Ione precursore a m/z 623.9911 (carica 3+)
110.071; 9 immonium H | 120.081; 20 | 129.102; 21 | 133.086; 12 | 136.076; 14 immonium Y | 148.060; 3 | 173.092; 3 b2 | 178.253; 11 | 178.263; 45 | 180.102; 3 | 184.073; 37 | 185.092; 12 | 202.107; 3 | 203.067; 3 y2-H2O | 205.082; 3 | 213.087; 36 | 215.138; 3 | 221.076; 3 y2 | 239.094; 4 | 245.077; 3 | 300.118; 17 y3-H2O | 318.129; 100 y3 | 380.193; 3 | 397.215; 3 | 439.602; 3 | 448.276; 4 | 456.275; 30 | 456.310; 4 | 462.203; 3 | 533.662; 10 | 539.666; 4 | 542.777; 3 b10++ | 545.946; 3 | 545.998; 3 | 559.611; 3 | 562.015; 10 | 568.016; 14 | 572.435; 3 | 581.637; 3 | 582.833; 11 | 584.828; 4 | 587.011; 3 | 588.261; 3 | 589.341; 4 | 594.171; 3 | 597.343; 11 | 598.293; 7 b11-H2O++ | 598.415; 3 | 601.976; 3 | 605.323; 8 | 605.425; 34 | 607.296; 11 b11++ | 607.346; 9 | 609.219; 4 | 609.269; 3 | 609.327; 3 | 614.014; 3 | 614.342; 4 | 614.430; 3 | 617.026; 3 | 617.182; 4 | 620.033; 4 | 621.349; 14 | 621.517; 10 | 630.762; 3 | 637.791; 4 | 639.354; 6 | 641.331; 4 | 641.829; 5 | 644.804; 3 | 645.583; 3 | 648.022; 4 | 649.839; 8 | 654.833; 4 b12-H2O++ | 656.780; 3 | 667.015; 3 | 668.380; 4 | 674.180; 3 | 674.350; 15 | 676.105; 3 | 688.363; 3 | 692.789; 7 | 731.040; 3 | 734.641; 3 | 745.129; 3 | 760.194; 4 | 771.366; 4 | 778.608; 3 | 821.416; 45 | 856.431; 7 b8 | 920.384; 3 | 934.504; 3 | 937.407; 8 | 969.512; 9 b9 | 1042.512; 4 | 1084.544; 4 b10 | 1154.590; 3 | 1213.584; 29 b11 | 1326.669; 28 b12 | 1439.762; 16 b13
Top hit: ATNGVIHYIDELLIPDS (very strong)
Modified residues: none
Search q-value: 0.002
Protein match: Transforming growth factor-beta-induced protein ig-h3 (TGFBI, Q15582)
Organism: Homo sapiens
Observed mass: 1868.951 Da
Residues whose order the peaks leave open: A1-T2, N3-Y8, D16-S17

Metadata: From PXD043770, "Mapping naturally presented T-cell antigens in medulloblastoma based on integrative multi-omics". Origin (species): Homo sapiens. Experimental condition: material: brain tumor tissue; clinical group: medulloblastoma; extract: HLA class II immunoprecipitation (Tü39 and L243). Enzyme field: none; sample not digested. Which instrument and fragmentation? Orbitrap Fusion Lumos and HCD.